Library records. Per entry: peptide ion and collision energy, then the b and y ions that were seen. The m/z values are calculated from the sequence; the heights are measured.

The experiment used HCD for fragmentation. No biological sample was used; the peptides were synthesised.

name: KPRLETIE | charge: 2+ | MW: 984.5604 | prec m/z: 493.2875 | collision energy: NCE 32
M/Z  height  Annotation
857.473  100  y7
838.515  37  b7
760.420  8  y6
725.430  67  b6
624.383  23  b5
495.340  5  b4
419.761  42  b7^2
382.256  5  b3
363.219  46  b6^2
362.192  2  y3
312.695  7  b5^2
261.145  20  y2
148.060  70  y1

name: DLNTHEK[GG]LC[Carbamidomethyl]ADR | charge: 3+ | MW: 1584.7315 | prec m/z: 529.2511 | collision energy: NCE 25
M/Z  height  Annotation
952.448  2  b7
710.310  3  b6
679.318  100  y10^2
634.298  10  y5
622.296  19  y9^2
613.285  3  b9^2
571.772  11  y8^2
533.270  7  b8^2
521.214  23  y4
503.243  2  y7^2
476.728  3  b7^2
444.209  3  b4
438.721  3  y6^2
361.183  7  y3
343.161  2  b3
229.118  15  b2
175.119  4  y1

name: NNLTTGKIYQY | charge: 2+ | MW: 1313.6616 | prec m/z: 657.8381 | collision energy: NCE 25
M/Z  height  Annotation
1133.595  7  b10
1086.583  29  y9
1005.536  23  b9
973.499  89  y8
872.451  45  y7
842.473  20  b8
771.404  25  y6
729.389  5  b7
714.382  4  y5
601.294  2  b6
586.287  2  y4
567.301  8  b10^2
544.273  2  b5
503.272  4  b9^2
473.203  8  y3
443.225  17  b4
342.177  62  b3
310.140  15  y2
229.093  100  b2
182.081  21  y1

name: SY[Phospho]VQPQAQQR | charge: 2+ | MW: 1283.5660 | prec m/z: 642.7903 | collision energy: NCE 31
M/Z  height  Annotation
954.512  11  y8
855.443  14  y7
727.385  100  y6
630.332  3  y5
558.196  8  b4
502.273  6  y4
431.236  4  y3
430.137  31  b3
364.196  4  y6^2
331.069  54  b2
303.178  3  y2
175.119  2  y1

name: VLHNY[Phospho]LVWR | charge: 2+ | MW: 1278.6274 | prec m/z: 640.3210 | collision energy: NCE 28
M/Z  height  Annotation
1105.523  1  b8
1067.482  11  y7
930.423  28  y6
919.444  4  b7
820.375  2  b6
816.380  6  y5
707.291  3  b5
590.787  19  y8^2
573.351  3  y4
534.245  100  y7^2
464.262  2  b4
460.267  2  y3
361.198  4  y2
350.219  11  b3
213.160  2  b2
175.119  4  y1

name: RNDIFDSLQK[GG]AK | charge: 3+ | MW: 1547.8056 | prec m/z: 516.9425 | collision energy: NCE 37
M/Z  height  Annotation
1089.532  2  b9
1050.558  1  y8
961.474  4  b8
903.489  9  y7
848.390  26  b7
788.462  10  y6
761.358  50  b6
701.430  10  y5
646.331  21  b5
588.346  26  y4
499.262  84  b4
460.288  38  y3
386.178  100  b3
381.182  1  b6^2
271.151  5  b2
218.150  14  y2
147.113  9  y1

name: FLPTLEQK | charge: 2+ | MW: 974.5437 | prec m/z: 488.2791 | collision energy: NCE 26
M/Z  height  Annotation
715.398  67  y6
618.346  6  y5
517.298  5  y4
414.745  2  y7^2
404.214  2  y3
358.203  100  y6^2
275.171  4  y2
261.160  16  b2

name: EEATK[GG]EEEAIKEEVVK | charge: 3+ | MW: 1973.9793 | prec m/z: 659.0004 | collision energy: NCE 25
M/Z  height  Annotation
1302.679  3  y11
1244.564  2  b10
1173.636  2  y10
1131.480  2  b9
1060.443  1  b8
1044.594  3  y9
923.476  4  y15^2
915.551  5  y8
914.944  3  b15^2
865.410  3  b14^2
858.954  100  y14^2
844.514  8  y7
823.436  55  y13^2
815.876  3  b13^2
802.358  4  b6
772.912  56  y12^2
731.430  19  y6
686.833  2  b11^2
673.315  3  b5
651.843  69  y11^2
603.335  13  y5
587.322  23  y10^2
522.800  22  y9^2
474.292  4  y4
458.279  18  y8^2
431.177  3  b4
422.761  6  y7^2
366.219  7  y6^2
345.250  4  y3
330.130  8  b3
259.092  38  b2
246.181  10  y2
147.113  24  y1

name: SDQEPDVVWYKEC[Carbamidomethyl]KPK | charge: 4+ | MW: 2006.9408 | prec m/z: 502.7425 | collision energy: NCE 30
M/Z  height  Annotation
1138.571  3  y8
952.492  13  y7
789.429  17  y6
774.898  11  y12^2
771.316  20  b7
726.371  9  y11^2
672.247  12  b6
668.858  15  y10^2
661.334  14  y5
619.324  54  y9^2
569.789  100  y8^2
532.291  7  y4
516.934  13  y12^3
476.750  26  y7^2
460.167  29  b4
446.241  4  y10^3
413.218  4  y9^3
395.218  8  y6^2
380.195  4  y8^3
372.261  1  y3
331.125  11  b3
318.169  1  y7^3
244.166  14  y2
203.066  10  b2
147.113  6  y1

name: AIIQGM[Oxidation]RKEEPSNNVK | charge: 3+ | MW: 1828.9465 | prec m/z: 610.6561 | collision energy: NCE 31
M/Z  height  Annotation
1172.609  2  b10
916.437  4  y8
879.962  1  y15^2
842.428  5  b15^2
823.420  100  y14^2
792.894  17  b14^2
787.394  6  y7
766.878  70  y13^2
735.872  14  b13^2
702.849  62  y12^2
678.851  2  b12^2
674.338  5  y11^2
658.352  31  y6
600.820  3  y10^2
586.808  10  b10^2
561.299  3  y5
522.287  7  b9^2
474.267  1  y4
426.271  3  b4
360.224  4  y3
329.680  5  y6^2
298.213  12  b3
246.181  5  y2
185.128  56  b2
147.113  17  y1

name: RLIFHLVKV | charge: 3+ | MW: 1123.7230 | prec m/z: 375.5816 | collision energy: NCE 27
M/Z  height  Annotation
879.556  15  b7
780.488  21  b6
742.461  3  y6
667.404  47  b5
595.393  9  y5
530.345  100  b4
504.329  7  b8^2
458.334  19  y4
440.282  23  b7^2
390.748  55  b6^2
383.277  45  b3
345.250  13  y3
334.206  95  b5^2
298.200  16  y5^2
270.192  8  b2
246.181  45  y2
118.086  28  y1